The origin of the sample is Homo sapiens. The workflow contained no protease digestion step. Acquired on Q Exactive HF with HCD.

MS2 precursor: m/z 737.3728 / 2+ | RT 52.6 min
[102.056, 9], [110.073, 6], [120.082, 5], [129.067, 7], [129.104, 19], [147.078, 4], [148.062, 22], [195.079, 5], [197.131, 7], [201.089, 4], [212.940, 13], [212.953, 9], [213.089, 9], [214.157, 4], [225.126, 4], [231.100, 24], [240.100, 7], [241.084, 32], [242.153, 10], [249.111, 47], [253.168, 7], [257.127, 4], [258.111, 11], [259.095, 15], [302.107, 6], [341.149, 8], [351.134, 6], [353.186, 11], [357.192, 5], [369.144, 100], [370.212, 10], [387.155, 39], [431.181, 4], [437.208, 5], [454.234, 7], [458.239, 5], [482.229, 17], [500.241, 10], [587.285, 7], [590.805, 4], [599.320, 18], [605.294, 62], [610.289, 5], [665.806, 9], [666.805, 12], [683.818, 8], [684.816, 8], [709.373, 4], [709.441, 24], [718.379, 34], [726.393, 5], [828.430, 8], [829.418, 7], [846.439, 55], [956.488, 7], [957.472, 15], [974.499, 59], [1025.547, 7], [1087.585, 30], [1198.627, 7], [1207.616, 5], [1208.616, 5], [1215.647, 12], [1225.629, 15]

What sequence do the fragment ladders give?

The precursor ion (m/z 737.3728, charge 2+) has a neutral mass of 1472.731 Da.

y series, C-terminal residue first, counted from water plus a proton (19.018):
y1 148.062: +129.044 = E
y2 249.111: +101.049 = T
y? 605.294: +356.183 = residues left unassigned
y? 718.379: +113.085 = L/I
y? 846.439: +128.060 = Q
y? 974.499: +128.060 = Q
y? 1087.585: +113.086 = L/I
y? 1215.647: +128.062 = Q
Whole peptide (MH+) minus the last y ion: 258.09 = perhaps E + E

b ions read from the N-terminal end; the starting point is a proton (1.007):
b2 259.095: +258.088 = perhaps E + E
b3 387.155: +128.060 = Q
b4 500.241: +113.086 = L/I
b? 1025.547: +525.306 = residues left unassigned
b? 1225.629: +200.082 = maybe A + E; order not shown
Last b -> MH+ - H2O (whole peptide): 230.10 = maybe E + T, or M + V; order not shown

Given the precursor mass, the b ion at 1025.547 and the y ion at 605.294 break bonds that are 156.10 apart: R

From these steps alone: [258.088]QLQQLR[200.082]TE. Each L may be isoleucine.

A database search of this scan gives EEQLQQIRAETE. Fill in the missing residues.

The gap of 258.088 is EE, calculated 258.085.
The gap of 200.082 is AE, calculated 200.080.
The peptide's calculated mass is 1472.711 Da.

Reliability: 99%
Assignments: 102.056 a1; 148.062 y1; 201.089 AE internal; 214.157 QL-CO internal; 231.100 a2; 240.100 EQ-H2O internal; 241.084 b2-H2O; 242.153 QL internal; 249.111 y2; 257.127 QQ internal; 258.111 EQ internal; 259.095 b2; 357.192 RAE internal; 369.144 b3-H2O; 370.212 QLQ internal; 387.155 b3; 431.181 y4-H2O; 458.239 RAET internal; 482.229 b4-H2O; 500.241 b4; 587.285 y5-H2O; 599.320 y10-H2O^2; 605.294 y5; 610.289 b5-H2O; 718.379 y6; 828.430 y7-H2O; 829.418 y7-NH3; 846.439 y7; 956.488 y8-H2O; 957.472 y8-NH3; 974.499 y8; 1025.547 b8; 1087.585 y9; 1198.627 y10-NH3; 1207.616 b10-H2O; 1208.616 b10-H2O+i; 1215.647 y10; 1225.629 b10